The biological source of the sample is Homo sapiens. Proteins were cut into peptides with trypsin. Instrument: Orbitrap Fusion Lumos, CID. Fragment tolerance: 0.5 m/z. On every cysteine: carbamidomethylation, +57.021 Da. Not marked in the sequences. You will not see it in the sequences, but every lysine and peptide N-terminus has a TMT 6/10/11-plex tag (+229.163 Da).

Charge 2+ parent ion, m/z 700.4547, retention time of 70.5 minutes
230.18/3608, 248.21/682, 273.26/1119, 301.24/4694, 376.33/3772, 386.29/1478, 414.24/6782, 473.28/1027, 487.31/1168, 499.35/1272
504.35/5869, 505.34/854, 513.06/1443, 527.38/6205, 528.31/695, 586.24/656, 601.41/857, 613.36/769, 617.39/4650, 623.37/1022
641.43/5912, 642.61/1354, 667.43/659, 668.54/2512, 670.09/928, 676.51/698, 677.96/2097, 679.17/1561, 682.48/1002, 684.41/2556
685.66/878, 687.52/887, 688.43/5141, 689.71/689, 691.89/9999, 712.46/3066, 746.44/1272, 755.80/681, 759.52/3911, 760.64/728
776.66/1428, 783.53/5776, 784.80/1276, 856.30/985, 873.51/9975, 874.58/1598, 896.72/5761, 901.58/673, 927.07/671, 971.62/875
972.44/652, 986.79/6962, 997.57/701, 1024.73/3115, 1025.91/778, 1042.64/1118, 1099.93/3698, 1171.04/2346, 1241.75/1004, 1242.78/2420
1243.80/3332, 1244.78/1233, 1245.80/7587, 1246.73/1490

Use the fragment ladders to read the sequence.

The precursor at m/z 700.4547, charge 2+, has a neutral mass of 1398.895 Da.

From a start of water plus a proton (19.018), the y ions read from the C-terminal end:
y1 376.33: +357.31 = K(+229.16)
y2 504.35: +128.02 = Q
y3 617.39: +113.04 = L/I
y4 688.43: +71.04 = A
y5 759.52: +71.09 = A
y6 873.51: +113.99 = N
y7 986.79: +113.28 = L/I
Going from the last y ion to the whole peptide (MH+): 413.11 = maybe A + L/I, or P + S, after taking off the terminal +229.16; order not shown

The b series is read from the N-terminus and starts from a proton (1.007):
b1 301.24: +300.23 = A with the terminal +229.16
b2 414.24: +113.00 = L/I
b3 527.38: +113.14 = L/I
b4 641.43: +114.05 = N
b5 712.46: +71.03 = A
b6 783.53: +71.07 = A
b7 896.72: +113.19 = L/I
b8 1024.73: +128.01 = Q
What is left from the last b ion to MH+ less water: 357.16 = K(+229.16)

Matched peptide: ALINAAIQK. Calculated mass: 1398.896 Da. Telling L from I takes more than these masses.

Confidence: confident, 99%
Assigned peaks: 273.26 [a1], 301.24 [b1], 376.33 [y1], 386.29 [a2], 414.24 [b2], 487.31 [y2-NH3], 499.35 [a3], 504.35 [y2], 505.34 [y2 isotope], 527.38 [b3], 528.31 [b3 isotope], 613.36 [a4], 617.39 [y3], 623.37 [b4-H2O], 641.43 [b4], 642.61 [b4 isotope], 688.43 [y4], 712.46 [b5], 759.52 [y5], 760.64 [y5 isotope], 783.53 [b6], 873.51 [y6], 874.58 [y6 isotope], 896.72 [b7], 986.79 [y7], 1024.73 [b8], 1025.91 [b8 isotope]